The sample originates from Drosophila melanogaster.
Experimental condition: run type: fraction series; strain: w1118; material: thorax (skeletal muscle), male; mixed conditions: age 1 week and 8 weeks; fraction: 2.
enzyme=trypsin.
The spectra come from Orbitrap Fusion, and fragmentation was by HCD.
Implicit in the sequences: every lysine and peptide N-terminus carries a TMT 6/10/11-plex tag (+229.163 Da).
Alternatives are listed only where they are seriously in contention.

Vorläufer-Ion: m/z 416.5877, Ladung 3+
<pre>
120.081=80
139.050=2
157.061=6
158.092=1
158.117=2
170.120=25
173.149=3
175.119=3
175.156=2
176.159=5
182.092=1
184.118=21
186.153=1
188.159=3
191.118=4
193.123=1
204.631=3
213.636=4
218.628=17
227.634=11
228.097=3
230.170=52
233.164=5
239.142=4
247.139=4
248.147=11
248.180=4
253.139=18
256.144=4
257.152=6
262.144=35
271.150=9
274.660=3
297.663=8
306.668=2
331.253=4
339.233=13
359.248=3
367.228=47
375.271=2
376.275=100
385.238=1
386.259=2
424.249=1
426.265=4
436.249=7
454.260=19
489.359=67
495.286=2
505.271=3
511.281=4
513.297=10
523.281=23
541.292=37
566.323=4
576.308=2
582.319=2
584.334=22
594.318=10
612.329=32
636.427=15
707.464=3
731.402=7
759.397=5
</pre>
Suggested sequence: HSSAFLK - 99%
PTMs: only the fixed ones; Calculated mass: 1246.7440 Da; Matched intensity: 81%; Cleavages seen: 6 of 6; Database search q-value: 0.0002; Measured neutral mass: 1246.741 Da; Stretches of unproven order: none
Fragment ions: 376.275 is y(1), 489.359 is y(2), 636.427 is y(3), 707.464 is y(4), 367.228 is b(1), 184.118 is b(1)^2, 454.260 is b(2), 227.634 is b(2)^2, 541.292 is b(3), 271.150 is b(3)^2, 612.329 is b(4), 306.668 is b(4)^2, 759.397 is b(5), 359.248 is y(1)-NH3, 436.249 is b(2)-H2O, 218.628 is b(2)-H2O^2, 523.281 is b(3)-H2O, 262.144 is b(3)-H2O^2, 594.318 is b(4)-H2O, 297.663 is b(4)-H2O^2, 339.233 is a(1), 426.265 is a(2), 513.297 is a(3), 584.334 is a(4), 731.402 is a(5), 120.081 is immonium F, 230.170 is whole tag